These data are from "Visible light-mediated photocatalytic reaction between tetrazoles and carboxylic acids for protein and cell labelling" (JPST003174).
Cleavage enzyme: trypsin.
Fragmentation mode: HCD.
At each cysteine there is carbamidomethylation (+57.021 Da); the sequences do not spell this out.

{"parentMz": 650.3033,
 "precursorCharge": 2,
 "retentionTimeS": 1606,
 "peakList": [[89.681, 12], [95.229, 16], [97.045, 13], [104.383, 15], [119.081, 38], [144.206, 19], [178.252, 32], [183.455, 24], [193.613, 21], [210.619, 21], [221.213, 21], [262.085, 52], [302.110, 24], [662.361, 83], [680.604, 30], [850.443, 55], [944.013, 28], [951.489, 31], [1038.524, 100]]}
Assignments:
mz,ion
662.36,y6
850.44,y8 +ST
951.49,y9 +T
1038.52,y10 +S
262.09,b2 +TC
Possible sequences:
#1 TCSTSTPGVYAR - fairly high
Modifications: only the fixed ones
Residues whose order the peaks leave open: T1-C2, S5-T6, P7-R12